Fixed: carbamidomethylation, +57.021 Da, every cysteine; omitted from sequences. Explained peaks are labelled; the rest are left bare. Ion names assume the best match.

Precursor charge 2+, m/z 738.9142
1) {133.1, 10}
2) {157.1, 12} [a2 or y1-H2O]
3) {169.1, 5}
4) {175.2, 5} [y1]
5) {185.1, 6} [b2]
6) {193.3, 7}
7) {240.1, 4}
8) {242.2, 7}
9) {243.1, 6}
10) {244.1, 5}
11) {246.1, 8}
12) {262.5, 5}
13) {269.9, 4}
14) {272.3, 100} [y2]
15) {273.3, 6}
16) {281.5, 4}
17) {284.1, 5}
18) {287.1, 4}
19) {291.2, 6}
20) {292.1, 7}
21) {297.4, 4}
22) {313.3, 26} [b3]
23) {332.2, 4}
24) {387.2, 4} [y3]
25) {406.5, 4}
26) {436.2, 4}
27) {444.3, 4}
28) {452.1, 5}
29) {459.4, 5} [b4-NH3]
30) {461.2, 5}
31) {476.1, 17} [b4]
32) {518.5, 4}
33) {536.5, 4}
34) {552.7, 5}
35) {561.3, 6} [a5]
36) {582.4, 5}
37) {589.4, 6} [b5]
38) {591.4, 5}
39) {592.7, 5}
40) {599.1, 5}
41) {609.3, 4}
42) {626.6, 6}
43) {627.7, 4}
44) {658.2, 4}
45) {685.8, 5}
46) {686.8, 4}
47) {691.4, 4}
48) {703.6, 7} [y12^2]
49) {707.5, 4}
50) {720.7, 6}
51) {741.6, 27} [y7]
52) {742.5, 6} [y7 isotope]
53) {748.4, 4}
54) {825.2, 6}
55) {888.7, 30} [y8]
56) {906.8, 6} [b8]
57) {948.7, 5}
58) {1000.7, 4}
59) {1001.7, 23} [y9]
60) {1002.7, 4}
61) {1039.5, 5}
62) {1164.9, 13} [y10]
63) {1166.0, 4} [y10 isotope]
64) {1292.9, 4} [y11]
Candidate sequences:
  AIQYLFGLLADPR - confident
PTMs: none
Theoretical neutral mass: 1475.8136 Da
Precursor mass error: +0.1 ppm
Explained intensity: 58%
Cleavages seen: 10 of 12
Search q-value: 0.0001
From protein: DNA-directed RNA polymerase subunit beta (rpoB, Q9RVV9)
Residues: 268-280
Precursor neutral mass: 1475.814 Da
Order not shown by the fragments: G7-L8, L9-A10

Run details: Protease: trypsin. The method of fragmentation was HCD. Fragment m/z values are accurate only to about 0.5.